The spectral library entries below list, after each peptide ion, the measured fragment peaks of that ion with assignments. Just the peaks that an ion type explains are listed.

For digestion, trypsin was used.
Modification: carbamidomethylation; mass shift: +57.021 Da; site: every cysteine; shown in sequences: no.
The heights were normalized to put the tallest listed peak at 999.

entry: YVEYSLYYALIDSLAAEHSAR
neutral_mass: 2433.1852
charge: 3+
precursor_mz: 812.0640
mzs: [136.081, 175.128, 201.128, 229.126, 235.111, 235.153, 263.138, 327.144, 333.193, 348.191, 364.196, 392.191, 398.175, 440.221, 453.218, 470.251, 599.297, 670.310, 741.364, 854.417, 941.490, 1038.492, 1056.517, 1169.580, 1282.704, 1353.737]
intensities: [831, 185, 237, 368, 237, 999, 237, 395, 237, 139, 210, 191, 184, 131, 225, 447, 218, 289, 321, 158, 400, 165, 368, 263, 263, 237]
ann: ["a1", "y1", "internal SL", "y2-NH3", "internal YA", "a2", "b2", "y6-NH3++", "y3", "internal YAL", "a3", "b3", "internal YYA", "internal LYY", "y4-NH3", "y4", "y5", "y6", "y7", "y8", "y9", "y10-H2O", "y10", "y11", "y12", "y13"]
Match confidence: firm